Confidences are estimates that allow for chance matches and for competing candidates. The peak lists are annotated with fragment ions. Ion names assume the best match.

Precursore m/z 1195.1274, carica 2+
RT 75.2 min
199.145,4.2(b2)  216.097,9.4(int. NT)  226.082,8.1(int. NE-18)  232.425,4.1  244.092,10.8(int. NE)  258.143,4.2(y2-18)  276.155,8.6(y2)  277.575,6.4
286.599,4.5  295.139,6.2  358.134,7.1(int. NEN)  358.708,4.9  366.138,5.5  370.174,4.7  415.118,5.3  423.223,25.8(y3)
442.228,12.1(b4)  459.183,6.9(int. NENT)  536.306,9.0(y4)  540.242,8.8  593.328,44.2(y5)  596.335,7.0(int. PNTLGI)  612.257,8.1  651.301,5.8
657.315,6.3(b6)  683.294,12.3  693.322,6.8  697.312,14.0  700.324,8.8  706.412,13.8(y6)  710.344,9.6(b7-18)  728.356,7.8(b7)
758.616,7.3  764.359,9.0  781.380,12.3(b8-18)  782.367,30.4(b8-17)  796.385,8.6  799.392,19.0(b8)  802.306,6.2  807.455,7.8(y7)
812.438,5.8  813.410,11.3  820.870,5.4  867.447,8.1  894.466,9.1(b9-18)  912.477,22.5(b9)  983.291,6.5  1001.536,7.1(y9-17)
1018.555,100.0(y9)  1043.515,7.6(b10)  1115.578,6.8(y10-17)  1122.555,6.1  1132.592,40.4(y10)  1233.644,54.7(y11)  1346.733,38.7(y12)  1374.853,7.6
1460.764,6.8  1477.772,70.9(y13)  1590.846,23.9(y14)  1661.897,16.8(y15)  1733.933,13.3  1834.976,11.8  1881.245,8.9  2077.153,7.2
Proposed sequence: VVNENTAAIMLTNPNTLGIFEK [very high, 99%]
Modifications: none
Chemical formula: C105H173N27O34S
Monoisotopic mass: 2388.2359 Da
Intensity explained: 74%
Bonds covered: 16 of 21
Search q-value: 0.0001
Protein: Probable glycine dehydrogenase (decarboxylating) subunit 2 (gcvPB, P64219)
Location: 206-227
Organism: Staphylococcus aureus
Order not fixed by the main ion series: N3-E4, N5-T6, P14-N15, E21-K22

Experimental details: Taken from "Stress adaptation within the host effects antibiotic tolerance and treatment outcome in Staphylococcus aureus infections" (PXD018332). Biological source: Staphylococcus aureus. Sample details: extract: insoluble protein fraction, trypsin digest. Protease used: trypsin. Acquisition was done on Q Exactive.